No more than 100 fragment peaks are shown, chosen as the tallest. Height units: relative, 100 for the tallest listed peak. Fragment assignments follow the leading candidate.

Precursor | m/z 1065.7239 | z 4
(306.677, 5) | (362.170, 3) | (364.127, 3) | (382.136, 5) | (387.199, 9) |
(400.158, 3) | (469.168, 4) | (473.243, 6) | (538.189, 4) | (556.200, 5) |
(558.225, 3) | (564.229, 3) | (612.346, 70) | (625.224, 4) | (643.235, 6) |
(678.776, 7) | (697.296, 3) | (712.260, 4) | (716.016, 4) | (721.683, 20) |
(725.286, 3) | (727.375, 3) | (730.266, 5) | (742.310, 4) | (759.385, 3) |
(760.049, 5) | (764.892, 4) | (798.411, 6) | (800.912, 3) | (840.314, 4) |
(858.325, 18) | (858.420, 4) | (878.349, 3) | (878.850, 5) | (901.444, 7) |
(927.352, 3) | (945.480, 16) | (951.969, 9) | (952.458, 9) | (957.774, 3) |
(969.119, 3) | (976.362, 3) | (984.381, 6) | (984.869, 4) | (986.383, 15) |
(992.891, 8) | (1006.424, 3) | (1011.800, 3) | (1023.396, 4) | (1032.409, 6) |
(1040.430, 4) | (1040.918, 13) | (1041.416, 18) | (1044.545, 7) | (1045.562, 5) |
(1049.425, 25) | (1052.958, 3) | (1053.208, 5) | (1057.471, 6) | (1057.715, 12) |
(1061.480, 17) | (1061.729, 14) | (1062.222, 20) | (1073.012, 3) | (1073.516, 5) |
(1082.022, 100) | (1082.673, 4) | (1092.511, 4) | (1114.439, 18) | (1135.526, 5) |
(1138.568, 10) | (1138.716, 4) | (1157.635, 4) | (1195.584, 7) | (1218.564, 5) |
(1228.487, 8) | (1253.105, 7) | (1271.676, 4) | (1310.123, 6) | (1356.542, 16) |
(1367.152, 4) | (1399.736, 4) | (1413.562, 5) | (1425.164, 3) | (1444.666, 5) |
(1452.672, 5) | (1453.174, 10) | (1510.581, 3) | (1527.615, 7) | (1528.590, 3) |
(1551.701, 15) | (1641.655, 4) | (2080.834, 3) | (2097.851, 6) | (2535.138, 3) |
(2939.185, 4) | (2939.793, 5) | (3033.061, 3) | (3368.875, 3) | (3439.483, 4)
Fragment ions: y3 +PDR = 387.20 | y5 +PK = 612.35 | y5²⁺ = 306.68 | y6 +D = 727.38 | y7 +A = 798.41 | y8 +F = 945.48 | y8²⁺ = 473.24 | y9 +V = 1044.55 | y10 +L = 1157.64 | y11 +N = 1271.68 | y12 +Q = 1399.74 | y13²⁺ +E = 764.89 | y16²⁺ +SDA = 901.44 | y17²⁺ +T = 951.97 | y19²⁺ +PY = 1082.02 | y19³⁺ = 721.68 | y20²⁺ +I = 1138.57 | y20³⁺ = 759.39 | y21²⁺ +N = 1195.58 | y22²⁺ +N[+0.9840] = 1253.11 | y23²⁺ +N = 1310.12 | y24²⁺ +N = 1367.15 | y26²⁺ +GN = 1452.67 | b3 +HED = 382.14 | b4 +S = 469.17 | b5 +S = 556.20 | b6 +S = 643.24 | b7 +S = 730.27 | b8 +Q = 858.33 | b9 +Q = 986.38 | b10 +Q = 1114.44 | b11 +N = 1228.49 | b12 +Q = 1356.54 | b12²⁺ = 678.78 | b13 +G = 1413.56 | b14 +N = 1527.62 | b15 +N = 1641.66 | b16²⁺ +N = 878.35 | b18²⁺ +N[+0.9840]N = 992.89 | b19 +I = 2097.85 | b19²⁺ = 1049.43 | y19-H2O²⁺ = 1073.01 | y19-NH3²⁺ = 1073.52 | b3-H2O = 364.13 | b5-H2O = 538.19 | b6-H2O = 625.22 | b7-H2O = 712.26 | b8-H2O = 840.31 | b14-NH3 = 1510.58 | b17-NH3²⁺ = 927.35 | b18-NH3²⁺ = 984.38 | b19-NH3 = 2080.83 | b19-H2O²⁺ = 1040.43 | b19-NH3²⁺ = 1040.92 | p-NH3⁴⁺ = 1061.48 | int PYT = 362.17 | int GNNN = 400.16 | int PYTSD = 564.23 | b16²⁺+i = 878.85 | b19-NH3²⁺+i = 1041.42 | p-NH3⁴⁺+i = 1061.73 | y26²⁺+i = 1453.17
Leading candidate: HEDSSSSQQQNQGNNNN[+0.9840]NIPYTSDAEQNLVFADPKPDR, probability 85%; else HEDSSSSQQQNQGNNN[+0.9840]NNIPYTSDAEQNLVFADPKPDR, probability 5%; else HEDSSSSQQQNQGNNNNN[+0.9840]IPYTSDAEQNLVFADPKPDR, probability 5%
Same sequence; the site is what is uncertain.
Modifications: deamidation on N17
Calculated mass: 4258.8660 Da
Matched intensity: 76%
Bond coverage: 29 of 37
Stretches of unproven order: H1-D3, P20-Y21, S23-A25, P34-K35, P36-R38

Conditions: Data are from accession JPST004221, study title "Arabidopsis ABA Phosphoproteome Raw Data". In terms of species, the sample is from Arabidopsis thaliana. Experimental condition: strain: Col-0; genotype: wild type; material: shoot; treatment: abscisic acid (ABA); dose: 50 µM; time: 90 min; extract: phosphopeptide enrichment (HAMMOC). Protease used: trypsin. The spectra come from Q Exactive, and fragmentation was by HCD.